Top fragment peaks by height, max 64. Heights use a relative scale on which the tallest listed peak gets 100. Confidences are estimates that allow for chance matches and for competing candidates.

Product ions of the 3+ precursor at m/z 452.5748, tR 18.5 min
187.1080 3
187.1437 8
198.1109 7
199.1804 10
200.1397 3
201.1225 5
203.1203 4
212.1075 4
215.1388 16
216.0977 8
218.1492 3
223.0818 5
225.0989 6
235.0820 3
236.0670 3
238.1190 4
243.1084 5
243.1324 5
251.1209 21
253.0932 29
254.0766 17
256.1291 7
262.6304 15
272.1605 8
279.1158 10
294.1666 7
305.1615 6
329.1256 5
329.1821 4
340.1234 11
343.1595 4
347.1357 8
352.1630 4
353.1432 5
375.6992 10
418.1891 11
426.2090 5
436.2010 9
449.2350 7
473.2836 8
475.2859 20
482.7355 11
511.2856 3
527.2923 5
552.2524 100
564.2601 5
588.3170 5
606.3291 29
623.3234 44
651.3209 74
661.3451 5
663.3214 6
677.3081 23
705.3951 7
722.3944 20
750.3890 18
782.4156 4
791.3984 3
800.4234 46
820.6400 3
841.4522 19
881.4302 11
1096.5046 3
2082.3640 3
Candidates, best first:
1. HREEVVMTNLK 0.99
Chemical formula: C57H98N18O18S
Calculated mass: 1354.7027 Da
Cleavages seen: 6 of 10
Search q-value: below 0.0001
Measured neutral mass: 1354.703 Da
Residues the ladder does not order: H1-R2, T8-K11
Peaks accounted for:
y4 475.29
y5 606.33
y6 705.40
b2 294.17
b3^2+ 212.11
b4 552.25
b5 651.32
b6 750.39
b6^2+ 375.70
b7 881.43
y5-H2O 588.32
b8-H2O^2+ 482.74
a5 623.32
a6 722.39
internal-MTN-H2O 329.13
internal-TNL 329.18
internal-MTN 347.14

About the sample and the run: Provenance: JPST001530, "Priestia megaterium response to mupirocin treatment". Source species: Priestia megaterium NBRC 15308 = ATCC 14581. Recorded for this sample: strain: NBRC 15308 (ATCC 14581). Digest: trypsin. The mass spectrometer used for acquisition was Q Exactive.